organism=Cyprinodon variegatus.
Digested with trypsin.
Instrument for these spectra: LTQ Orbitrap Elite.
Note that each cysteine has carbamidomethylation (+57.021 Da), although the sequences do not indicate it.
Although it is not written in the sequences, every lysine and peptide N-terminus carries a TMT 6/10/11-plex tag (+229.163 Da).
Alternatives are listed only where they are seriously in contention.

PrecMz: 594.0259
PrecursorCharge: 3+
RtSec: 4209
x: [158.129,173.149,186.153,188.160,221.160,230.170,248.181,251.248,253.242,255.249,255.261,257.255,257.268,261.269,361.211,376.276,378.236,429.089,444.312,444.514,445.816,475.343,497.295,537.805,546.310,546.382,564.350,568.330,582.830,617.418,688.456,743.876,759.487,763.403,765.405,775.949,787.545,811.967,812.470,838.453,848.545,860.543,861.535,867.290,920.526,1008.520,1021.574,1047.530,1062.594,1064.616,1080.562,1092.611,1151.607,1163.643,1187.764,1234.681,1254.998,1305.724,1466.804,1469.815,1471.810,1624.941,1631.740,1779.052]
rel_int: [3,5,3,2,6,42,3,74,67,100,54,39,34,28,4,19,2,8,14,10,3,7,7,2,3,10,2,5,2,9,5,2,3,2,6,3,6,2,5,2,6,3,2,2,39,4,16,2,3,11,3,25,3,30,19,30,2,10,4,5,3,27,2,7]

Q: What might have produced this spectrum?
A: MKSDTAAAAVK (confidence 0.99)

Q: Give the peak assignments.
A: 230.170 = tag ion; 361.211 = b1; 376.276 = y1; 475.343 = y2; 537.805 = b6-H2O 2+; 546.382 = y3; 617.418 = y4; 688.456 = y5; 759.487 = y6; 860.543 = y7; 920.526 = b4; 1021.574 = b5; 1062.594 = y9; 1064.616 = a6; 1092.611 = b6; 1163.643 = b7; 1234.681 = b8; 1305.724 = b9

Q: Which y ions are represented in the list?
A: y1, y2, y3, y4, y5, y6, y7 and y9.